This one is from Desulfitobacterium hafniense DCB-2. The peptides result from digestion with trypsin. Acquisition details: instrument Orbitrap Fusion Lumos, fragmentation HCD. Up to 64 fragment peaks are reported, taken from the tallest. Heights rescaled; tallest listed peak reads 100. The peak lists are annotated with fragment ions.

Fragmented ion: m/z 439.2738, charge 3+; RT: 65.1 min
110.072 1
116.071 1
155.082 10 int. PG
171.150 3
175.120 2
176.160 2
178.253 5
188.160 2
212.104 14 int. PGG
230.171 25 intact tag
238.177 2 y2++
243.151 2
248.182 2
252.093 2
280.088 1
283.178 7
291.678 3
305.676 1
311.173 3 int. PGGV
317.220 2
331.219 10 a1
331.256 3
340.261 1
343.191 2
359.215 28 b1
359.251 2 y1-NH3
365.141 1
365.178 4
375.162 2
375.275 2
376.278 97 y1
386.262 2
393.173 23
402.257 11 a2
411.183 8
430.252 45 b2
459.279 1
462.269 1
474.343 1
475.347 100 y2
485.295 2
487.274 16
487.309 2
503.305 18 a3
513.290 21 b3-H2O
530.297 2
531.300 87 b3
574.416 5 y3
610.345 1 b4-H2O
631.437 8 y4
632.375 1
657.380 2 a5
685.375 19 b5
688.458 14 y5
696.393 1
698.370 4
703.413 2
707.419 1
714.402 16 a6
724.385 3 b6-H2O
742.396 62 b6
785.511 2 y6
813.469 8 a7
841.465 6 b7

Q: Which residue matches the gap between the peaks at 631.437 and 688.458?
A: Here the gap is 57.021, a match for glycine (G) with its residue mass of 57.021.

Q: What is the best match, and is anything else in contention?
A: (tmt)-EATPGGVVK(tmt)
Estimated confidence: very strong, 99%
Other contenders: -